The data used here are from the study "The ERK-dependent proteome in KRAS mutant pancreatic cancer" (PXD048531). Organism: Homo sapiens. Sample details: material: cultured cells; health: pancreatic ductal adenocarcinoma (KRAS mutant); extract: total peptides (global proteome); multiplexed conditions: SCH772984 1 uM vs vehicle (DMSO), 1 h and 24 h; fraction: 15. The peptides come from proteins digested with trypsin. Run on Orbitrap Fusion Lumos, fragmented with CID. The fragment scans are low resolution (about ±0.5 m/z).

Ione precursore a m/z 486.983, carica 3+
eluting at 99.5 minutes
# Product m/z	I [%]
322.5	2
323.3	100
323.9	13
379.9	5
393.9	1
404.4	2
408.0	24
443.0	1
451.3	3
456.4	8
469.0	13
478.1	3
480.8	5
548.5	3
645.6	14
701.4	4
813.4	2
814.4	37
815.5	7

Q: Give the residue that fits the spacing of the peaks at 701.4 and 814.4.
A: They sit 113.0 apart, and that matches leucine or isoleucine (L/I) (residue mass 113.1).

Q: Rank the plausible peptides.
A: (+304.21)-WPLLPPK(+304.21)
Chance of being right: 99%
Next best: n/a

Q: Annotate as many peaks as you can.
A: 451.3 -> y1 +K(+304.21) | 548.5 -> y2 +P | 645.6 -> y3 +P | 323.3 -> y3^2 | 379.9 -> y4^2 +L | 701.4 -> b3 +(+304.21)-WPL | 814.4 -> b4 +L | 408.0 -> b4^2 | 456.4 -> b5^2 +P | 815.5 -> b4+i

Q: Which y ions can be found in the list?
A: y1, y2, y3 and y4.

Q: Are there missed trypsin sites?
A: Zero.

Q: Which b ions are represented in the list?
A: b3, b4 and b5.